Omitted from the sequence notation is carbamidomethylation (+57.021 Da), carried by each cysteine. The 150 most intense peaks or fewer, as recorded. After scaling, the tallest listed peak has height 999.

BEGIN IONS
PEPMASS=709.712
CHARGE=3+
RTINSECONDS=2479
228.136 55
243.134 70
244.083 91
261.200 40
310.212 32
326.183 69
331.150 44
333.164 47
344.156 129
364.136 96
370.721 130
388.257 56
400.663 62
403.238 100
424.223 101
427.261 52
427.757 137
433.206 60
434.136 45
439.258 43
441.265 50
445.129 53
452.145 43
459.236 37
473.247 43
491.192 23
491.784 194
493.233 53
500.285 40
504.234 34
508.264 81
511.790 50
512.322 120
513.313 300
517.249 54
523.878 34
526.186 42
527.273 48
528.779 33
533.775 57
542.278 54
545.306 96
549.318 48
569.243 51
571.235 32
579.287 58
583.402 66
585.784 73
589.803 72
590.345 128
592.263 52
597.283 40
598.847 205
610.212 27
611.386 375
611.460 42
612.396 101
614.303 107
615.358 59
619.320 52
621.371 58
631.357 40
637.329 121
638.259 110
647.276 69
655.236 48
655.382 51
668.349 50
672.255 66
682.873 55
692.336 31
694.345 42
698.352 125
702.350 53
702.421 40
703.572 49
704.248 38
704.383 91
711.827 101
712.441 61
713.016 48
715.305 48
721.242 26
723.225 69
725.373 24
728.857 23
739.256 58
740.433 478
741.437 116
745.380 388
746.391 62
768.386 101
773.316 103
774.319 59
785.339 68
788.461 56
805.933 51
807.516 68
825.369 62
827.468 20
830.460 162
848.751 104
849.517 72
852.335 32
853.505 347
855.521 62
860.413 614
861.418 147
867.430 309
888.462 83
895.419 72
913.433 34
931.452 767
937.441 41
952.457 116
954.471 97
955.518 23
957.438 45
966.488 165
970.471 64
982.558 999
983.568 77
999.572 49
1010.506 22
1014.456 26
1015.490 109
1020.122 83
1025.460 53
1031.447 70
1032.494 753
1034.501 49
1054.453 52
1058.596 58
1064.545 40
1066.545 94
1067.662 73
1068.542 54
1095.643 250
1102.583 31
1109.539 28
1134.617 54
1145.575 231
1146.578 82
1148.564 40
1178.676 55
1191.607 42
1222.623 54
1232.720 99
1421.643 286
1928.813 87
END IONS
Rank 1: RIELVELEITADNNEQIK
Match confidence: 0.99
Calculated mass: 2126.1219 Da; Intensity explained: 47%; Cleavages seen: 11 of 17; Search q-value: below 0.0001; Measured neutral mass: 2126.114 Da; Residues whose order the peaks leave open: R1-L4, Q16-K18
Matched peaks:
* 243.134 = int(IE)
* 370.721 = b6 2+
* 388.257 = y3
* 427.261 = b7 2+
* 491.784 = b8 2+
* 512.322 = b4
* 590.345 = b10-NH3 2+
* 598.847 = b10 2+
* 611.386 = b5
* 614.303 = y5-NH3
* 682.873 = b12-H2O 2+
* 694.345 = y12 2+
* 712.441 = a6
* 740.433 = b6
* 741.437 = b6 isotope
* 745.380 = y6
* 805.933 = b14 2+
* 853.505 = b7
* 860.413 = y7
* 861.418 = y7 isotope
* 913.433 = y8-H2O
* 931.452 = y8
* 982.558 = b8
* 983.568 = b8 isotope
* 1015.490 = y9-NH3
* 1032.494 = y9
* 1095.643 = b9
* 1145.575 = y10
* 1146.578 = y10 isotope
* 1178.676 = b10-H2O

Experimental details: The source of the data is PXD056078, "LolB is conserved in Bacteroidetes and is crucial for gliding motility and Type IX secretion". The sample derives from Flavobacterium johnsoniae. For digestion, trypsin was used. Spectra were acquired on timsTOF Pro.